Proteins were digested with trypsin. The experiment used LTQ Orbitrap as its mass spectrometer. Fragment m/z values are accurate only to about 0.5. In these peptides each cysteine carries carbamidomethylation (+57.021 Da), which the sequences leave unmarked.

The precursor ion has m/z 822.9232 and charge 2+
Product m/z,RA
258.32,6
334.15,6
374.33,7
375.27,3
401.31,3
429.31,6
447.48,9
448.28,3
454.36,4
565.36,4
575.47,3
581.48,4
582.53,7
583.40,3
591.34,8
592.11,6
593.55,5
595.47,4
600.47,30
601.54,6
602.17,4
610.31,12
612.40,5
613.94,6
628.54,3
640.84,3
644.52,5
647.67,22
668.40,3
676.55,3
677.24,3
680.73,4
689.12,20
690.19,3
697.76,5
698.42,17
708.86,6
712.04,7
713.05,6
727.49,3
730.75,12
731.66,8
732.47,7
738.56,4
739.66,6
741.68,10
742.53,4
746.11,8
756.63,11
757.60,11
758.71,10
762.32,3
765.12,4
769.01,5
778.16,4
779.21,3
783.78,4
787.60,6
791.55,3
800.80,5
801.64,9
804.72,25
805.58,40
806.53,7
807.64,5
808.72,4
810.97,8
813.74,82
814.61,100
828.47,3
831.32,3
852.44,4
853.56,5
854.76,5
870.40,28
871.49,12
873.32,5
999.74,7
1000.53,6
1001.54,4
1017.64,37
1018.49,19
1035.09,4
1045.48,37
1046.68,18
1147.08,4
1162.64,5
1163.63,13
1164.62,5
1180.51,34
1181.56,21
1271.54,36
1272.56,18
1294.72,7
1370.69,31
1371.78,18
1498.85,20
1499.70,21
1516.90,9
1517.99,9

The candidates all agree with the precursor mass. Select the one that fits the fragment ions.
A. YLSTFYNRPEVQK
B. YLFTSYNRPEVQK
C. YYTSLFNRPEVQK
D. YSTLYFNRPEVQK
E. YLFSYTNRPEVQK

D
Compare the matched b and y ions: 12 for A, 10 for B, 12 for C, 14 for D and 9 for E.

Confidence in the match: firm
Peak identities:
- 813.74: p-H2O++
- 1045.48: b8
- 1017.64: y8
- 1271.54: b10
- 1180.51: y9
- 1370.69: b11
- 600.47: y5
- 870.40: y7
- 647.67: y10++
- 1499.70: b12 isotope
- 1181.56: y9 isotope
- 689.12: y11-H2O++
- 1498.85: b12
- 1018.49: y8 isotope
- 1272.56: b10 isotope
- 1371.78: b11 isotope
- 1046.68: b8 isotope
- 1163.63: y9-NH3
- 610.31: b5-H2O
- 756.63: y6
- 741.68: y12++
- 374.33: y3
- 601.54: y5 isotope
- 334.15: b3-H2O
- 1164.62: y9-NH3 isotope
- 1162.64: y9-H2O
- 852.44: y7-H2O
- 738.56: y6-H2O